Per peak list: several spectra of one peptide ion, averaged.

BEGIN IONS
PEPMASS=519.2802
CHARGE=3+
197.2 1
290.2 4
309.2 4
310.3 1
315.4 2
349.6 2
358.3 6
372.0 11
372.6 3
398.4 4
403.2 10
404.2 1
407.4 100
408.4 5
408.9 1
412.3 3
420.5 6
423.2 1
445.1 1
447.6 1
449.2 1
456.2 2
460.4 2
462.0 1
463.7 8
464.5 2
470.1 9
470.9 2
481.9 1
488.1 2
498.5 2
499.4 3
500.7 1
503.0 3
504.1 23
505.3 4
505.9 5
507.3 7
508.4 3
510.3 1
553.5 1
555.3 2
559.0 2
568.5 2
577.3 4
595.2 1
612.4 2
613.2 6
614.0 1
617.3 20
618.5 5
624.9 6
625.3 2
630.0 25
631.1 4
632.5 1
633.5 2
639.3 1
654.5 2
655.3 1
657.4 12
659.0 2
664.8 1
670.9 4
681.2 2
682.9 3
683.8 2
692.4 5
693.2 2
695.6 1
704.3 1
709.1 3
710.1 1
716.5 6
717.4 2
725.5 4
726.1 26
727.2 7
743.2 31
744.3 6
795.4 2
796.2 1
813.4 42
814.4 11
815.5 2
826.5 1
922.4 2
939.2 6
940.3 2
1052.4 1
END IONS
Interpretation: MANQANIPVITLDR
How sure: 0.99
Modified residues: none
Formula: C66H114N20O21S
Explained intensity: 62%
Backbone bonds with an ion: 7 of 13
Organism: Escherichia coli
Stretches of unproven order: M1-N6, D13-R14
Labelled peaks: 290.2 = y2; 372.0 = b7 2+; 403.2 = y3; 404.2 = y3 isotope; 407.4 = y7 2+; 463.7 = y8 2+; 470.1 = b9 2+; 504.1 = y4; 505.3 = y4 isotope; 577.3 = b11 2+; 613.2 = b6-NH3; 617.3 = y5; 630.0 = b6; 631.1 = b6 isotope; 716.5 = y6; 717.4 = y6 isotope; 743.2 = b7; 744.3 = b7 isotope; 813.4 = y7; 814.4 = y7 isotope

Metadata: The specimen is from Escherichia coli. Fragmentation = CID. Fragment m/z values are accurate only to about 0.5.